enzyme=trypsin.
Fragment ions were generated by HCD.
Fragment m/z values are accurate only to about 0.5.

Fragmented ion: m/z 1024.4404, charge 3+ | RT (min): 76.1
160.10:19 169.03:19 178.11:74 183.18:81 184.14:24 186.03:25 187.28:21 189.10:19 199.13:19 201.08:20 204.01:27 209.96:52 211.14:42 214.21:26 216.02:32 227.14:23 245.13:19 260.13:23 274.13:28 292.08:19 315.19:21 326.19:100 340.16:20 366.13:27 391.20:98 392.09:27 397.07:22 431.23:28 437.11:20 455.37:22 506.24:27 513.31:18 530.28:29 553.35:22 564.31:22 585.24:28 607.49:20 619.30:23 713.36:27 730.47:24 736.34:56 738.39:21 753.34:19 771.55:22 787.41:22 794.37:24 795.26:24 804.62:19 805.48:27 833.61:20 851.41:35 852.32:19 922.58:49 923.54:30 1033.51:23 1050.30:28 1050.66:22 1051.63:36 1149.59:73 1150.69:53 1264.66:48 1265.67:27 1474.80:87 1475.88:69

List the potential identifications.
TNTNVNC(cam)PIEC(cam)FM(ox)PLDVQADTEDSRE [confident, 98%]

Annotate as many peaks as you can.
391.20 = y3 +SRE, 506.24 = y4 +D, 736.34 = y6 +TE, 851.41 = y7 +D, 922.58 = y8 +A, 1149.59 = y10 +VQ, 1264.66 = y11 +D, 1474.80 = y13 +PL, 216.02 = b2 +TN, 431.23 = b4 +TN, 530.28 = b5 +V, 1033.51 = y9-17, 199.13 = b2-17, 513.31 = b5-17, 787.41 = b7-17, 392.09 = y3 iso1, 852.32 = y7 iso1, 923.54 = y8 iso1, 1150.69 = y10 iso1, 1265.67 = y11 iso1, 1475.88 = y13 iso1

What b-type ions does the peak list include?
b2, b4 and b5.

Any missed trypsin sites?
It contains 1, located after R25.

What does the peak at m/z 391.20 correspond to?
The peak at m/z 391.20 is assigned to y3, which represents the last 3 residues (SRE), charge 1+.